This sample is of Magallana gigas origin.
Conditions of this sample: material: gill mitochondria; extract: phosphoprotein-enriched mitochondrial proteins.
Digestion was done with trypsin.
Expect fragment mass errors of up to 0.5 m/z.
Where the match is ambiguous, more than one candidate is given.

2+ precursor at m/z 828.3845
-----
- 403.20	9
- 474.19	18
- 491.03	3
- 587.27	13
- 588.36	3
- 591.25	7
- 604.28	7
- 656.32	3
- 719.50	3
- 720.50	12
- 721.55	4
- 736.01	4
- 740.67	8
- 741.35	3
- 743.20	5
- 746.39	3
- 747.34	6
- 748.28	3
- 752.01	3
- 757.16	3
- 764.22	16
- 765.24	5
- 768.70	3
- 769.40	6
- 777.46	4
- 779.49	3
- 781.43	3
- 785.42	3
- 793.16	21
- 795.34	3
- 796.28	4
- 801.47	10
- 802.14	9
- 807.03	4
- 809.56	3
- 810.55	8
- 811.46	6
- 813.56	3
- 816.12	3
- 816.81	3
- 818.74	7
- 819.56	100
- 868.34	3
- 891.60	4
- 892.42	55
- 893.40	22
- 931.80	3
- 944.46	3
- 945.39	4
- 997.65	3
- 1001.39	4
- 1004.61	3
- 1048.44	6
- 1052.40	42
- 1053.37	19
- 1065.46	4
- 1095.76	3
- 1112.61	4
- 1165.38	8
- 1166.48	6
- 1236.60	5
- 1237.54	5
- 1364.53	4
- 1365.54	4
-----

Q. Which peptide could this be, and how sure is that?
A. QYQALC[Carbamidomethyl]PGFWTER 99%

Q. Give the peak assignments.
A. 403.20 (b_3-NH3); 474.19 (b_4-NH3); 587.27 (b_5-NH3); 588.36 (b_5-NH3 isotope); 591.25 (y_4); 604.28 (b_5); 746.39 (b_6-H2O); 747.34 (b_6-NH3); 748.28 (b_6-NH3 isotope); 764.22 (b_6); 765.24 (b_6 isotope); 795.34 (y_6); 819.56 (precursor-H2O 2+); 892.42 (y_7); 893.40 (y_7 isotope); 1048.44 (b_9-NH3); 1052.40 (y_8); 1053.37 (y_8 isotope); 1065.46 (b_9); 1165.38 (y_9); 1166.48 (y_9 isotope); 1236.60 (y_10); 1237.54 (y_10 isotope); 1364.53 (y_11); 1365.54 (y_11 isotope)

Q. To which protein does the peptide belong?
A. Cytochrome c oxidase subunit 6B1 (CGI_10012919, K1REQ4), residues 71 to 83 (other genes whose proteins hold it: 2).

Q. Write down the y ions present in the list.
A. y4, y6, y7, y8, y9, y10 and y11.

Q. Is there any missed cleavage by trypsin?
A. No.

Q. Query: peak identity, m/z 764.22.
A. The identity of the m/z 764.22 peak is b_6: the first 6 residues (QYQALC), charge 1+.